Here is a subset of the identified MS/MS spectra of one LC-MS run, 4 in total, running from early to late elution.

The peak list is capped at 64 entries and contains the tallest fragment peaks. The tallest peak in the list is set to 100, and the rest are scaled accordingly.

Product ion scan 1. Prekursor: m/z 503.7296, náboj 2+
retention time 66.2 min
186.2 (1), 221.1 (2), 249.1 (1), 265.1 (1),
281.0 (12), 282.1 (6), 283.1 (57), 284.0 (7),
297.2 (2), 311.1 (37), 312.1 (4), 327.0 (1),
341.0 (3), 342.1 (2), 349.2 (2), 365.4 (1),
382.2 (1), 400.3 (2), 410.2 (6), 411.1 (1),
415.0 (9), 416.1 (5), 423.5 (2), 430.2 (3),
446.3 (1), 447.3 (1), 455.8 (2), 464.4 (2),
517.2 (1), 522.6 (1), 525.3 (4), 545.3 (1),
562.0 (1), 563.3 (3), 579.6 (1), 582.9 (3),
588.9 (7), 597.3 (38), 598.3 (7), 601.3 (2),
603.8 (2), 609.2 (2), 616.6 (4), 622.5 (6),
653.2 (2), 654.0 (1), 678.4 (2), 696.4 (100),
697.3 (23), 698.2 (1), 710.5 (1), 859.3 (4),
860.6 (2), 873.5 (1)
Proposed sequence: FYVDGKYD (confident)
Mods: none
Precursor error: +0.3 ppm
Intensity explained: 72%
Bond coverage: 5 of 7
Protein's organism: Schizosaccharomyces pombe
Labelled peaks: 283.1 (a2), 297.2 (y2), 311.1 (b2), 410.2 (b3), 411.1 (b3 isotope), 430.2 (y7(2+)), 525.3 (b4), 597.3 (y5), 598.3 (y5 isotope), 678.4 (y6-H2O), 696.4 (y6), 697.3 (y6 isotope), 859.3 (y7)

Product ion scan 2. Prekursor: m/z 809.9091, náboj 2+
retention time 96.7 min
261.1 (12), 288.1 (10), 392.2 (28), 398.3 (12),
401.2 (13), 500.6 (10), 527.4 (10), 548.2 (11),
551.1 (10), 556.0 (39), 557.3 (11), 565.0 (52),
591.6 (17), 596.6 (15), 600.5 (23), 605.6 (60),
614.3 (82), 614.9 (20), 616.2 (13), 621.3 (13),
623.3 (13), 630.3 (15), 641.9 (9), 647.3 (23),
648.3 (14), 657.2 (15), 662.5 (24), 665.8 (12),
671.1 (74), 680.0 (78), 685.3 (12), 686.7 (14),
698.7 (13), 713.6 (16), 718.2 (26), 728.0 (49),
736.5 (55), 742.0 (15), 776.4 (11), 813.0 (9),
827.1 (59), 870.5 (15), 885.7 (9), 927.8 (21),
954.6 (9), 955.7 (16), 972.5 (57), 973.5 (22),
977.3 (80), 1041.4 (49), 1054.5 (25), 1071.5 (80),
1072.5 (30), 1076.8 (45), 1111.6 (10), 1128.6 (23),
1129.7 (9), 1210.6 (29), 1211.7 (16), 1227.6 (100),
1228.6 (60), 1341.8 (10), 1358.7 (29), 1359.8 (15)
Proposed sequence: QIRN[+0.9840]GDSSIVGVMIE (fairly confident)
Mods: deamidation on N4
Precursor error: +0.3 ppm
Intensity explained: 50%
Bond coverage: 8 of 14
Protein's organism: Schizosaccharomyces pombe
Labelled peaks: 261.1 (y2), 392.2 (y3), 398.3 (b3), 548.2 (y5), 565.0 (b11(2+)), 614.3 (b12(2+)), 630.3 (y6-NH3), 647.3 (y6), 680.0 (b13(2+)), 685.3 (b6), 736.5 (b14(2+)), 972.5 (b9), 973.5 (b9 isotope), 1054.5 (b10-NH3), 1071.5 (b10), 1072.5 (b10 isotope), 1111.6 (b11-NH3), 1128.6 (b11), 1129.7 (b11 isotope), 1210.6 (b12-NH3), 1211.7 (b12-NH3 isotope), 1227.6 (b12), 1228.6 (b12 isotope), 1358.7 (b13), 1359.8 (b13 isotope)

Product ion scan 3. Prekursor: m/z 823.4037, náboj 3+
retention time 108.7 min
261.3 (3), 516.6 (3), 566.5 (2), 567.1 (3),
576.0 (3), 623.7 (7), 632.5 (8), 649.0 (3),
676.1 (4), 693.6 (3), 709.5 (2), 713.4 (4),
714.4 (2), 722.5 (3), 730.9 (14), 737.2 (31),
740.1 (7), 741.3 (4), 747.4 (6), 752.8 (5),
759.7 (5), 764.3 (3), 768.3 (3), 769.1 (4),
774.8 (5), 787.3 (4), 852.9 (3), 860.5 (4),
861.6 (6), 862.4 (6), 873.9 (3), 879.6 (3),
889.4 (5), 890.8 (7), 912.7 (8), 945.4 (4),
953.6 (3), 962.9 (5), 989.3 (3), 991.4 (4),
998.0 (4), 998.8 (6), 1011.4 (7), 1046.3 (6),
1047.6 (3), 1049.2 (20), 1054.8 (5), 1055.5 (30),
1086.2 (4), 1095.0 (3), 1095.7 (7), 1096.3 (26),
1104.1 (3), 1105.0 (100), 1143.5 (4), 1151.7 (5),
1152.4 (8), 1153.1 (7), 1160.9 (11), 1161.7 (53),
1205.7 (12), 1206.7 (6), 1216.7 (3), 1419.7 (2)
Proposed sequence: TSFNDKAN[+0.9840]GLTISQGWTTANVLE (fairly confident)
Mods: deamidation on N8
Precursor error: +1.0 ppm
Intensity explained: 35%
Bond coverage: 8 of 22
Protein's organism: Schizosaccharomyces pombe
Labelled peaks: 261.3 (y2), 576.0 (b11(2+)), 632.5 (b12(2+)), 730.9 (b14-H2O(2+)), 740.1 (b14(2+)), 764.3 (b7), 862.4 (b8-NH3), 998.0 (b19(2+)), 1105.0 (b21(2+)), 1152.4 (b22-H2O(2+)), 1160.9 (b22(2+)), 1205.7 (y11), 1206.7 (y11 isotope), 1419.7 (y13)

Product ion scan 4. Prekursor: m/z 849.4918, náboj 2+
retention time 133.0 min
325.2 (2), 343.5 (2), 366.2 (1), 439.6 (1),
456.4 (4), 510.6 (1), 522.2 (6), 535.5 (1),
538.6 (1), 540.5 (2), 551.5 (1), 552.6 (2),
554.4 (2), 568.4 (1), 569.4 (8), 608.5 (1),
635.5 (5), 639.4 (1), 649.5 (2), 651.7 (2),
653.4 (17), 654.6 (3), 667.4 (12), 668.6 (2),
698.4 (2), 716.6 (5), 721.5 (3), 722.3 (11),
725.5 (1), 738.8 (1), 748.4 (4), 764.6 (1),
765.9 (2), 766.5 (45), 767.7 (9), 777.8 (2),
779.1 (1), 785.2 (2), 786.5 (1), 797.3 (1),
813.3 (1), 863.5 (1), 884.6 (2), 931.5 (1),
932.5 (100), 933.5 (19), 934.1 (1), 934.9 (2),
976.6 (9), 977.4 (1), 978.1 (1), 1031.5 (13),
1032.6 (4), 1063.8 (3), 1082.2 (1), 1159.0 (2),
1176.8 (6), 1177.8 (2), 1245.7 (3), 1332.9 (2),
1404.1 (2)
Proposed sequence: LLLLDVVPLSLGVAM[+15.9949]E (confident)
Mods: oxidation on M15
Precursor error: +0.3 ppm
Intensity explained: 75%
Bond coverage: 8 of 15
Protein's organism: Schizosaccharomyces pombe
Labelled peaks: 522.2 (y5), 540.5 (a5), 635.5 (y6), 649.5 (b6-H2O), 667.4 (b6), 668.6 (b6 isotope), 722.3 (y7), 748.4 (b7-H2O), 766.5 (b7), 767.7 (b7 isotope), 932.5 (y9), 933.5 (y9 isotope), 976.6 (b9), 977.4 (b9 isotope), 1031.5 (y10), 1032.6 (y10 isotope), 1063.8 (b10), 1176.8 (b11), 1177.8 (b11 isotope), 1245.7 (y12), 1332.9 (b13), 1404.1 (b14)

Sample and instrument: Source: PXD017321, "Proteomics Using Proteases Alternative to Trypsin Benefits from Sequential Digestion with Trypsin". Sample origin: Schizosaccharomyces pombe OY26. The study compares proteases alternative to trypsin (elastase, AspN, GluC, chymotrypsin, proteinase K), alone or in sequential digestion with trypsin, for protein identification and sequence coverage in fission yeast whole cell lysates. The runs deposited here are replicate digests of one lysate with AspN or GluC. Cells lysed in RIPA with protease inhibitors, short in-gel run on 4-12% Bis-Tris gel, reduction/alkylation, in-gel digestion (AspN or GluC, 16 h), C18 StageTip desalting; nanoLC C18 110 min gradient, Orbitrap Elite, top-20 CID in ion trap. Conditions of this sample: strain: oy26; material: whole cell lysate; extract: in-gel digest with GluC. Enzyme used for proteolysis: Glu-C. Spectra were acquired by CID fragmentation; the instrument was LTQ Orbitrap Elite. The fragment scans are low resolution (about ±0.5 m/z).